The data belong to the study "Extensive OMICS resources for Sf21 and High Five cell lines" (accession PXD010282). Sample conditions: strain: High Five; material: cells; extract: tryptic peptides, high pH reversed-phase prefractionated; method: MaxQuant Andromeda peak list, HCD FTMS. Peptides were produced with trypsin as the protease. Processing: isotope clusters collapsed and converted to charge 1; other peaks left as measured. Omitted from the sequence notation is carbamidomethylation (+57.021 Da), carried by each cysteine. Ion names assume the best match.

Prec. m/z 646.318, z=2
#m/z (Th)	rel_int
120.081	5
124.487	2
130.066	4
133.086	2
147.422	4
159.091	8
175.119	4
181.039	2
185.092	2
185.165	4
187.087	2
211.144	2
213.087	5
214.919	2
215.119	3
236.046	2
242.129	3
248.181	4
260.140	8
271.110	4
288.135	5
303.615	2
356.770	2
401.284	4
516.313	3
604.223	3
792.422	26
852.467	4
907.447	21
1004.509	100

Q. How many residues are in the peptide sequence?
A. Peptide length = 10 residues.

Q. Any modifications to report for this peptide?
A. No, there is none to report.

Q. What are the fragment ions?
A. 175.12 [y1] | 401.28 [y3] | 516.31 [y4] | 792.42 [y6] | 907.45 [y7] | 1004.51 [y8] | 288.14 [b2] | 260.14 [a2] | 185.09 [int PD-CO] | 213.09 [int PD] | 604.22 [int PDFED] | 120.08 [Imm-F] | 159.09 [Imm-W]

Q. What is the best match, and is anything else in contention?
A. WTPDFEDILR
Conf.: 0.99
Not ruled out: n/a

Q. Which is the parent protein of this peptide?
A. BOS complex subunit NCLN (LOC113502579, A0A7E5WIN3, Trichoplusia ni), residues 144 to 153.

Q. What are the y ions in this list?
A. y1, y3, y4, y6, y7 and y8.

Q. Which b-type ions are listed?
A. b2.

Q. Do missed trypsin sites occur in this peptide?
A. Missed cleavages: none.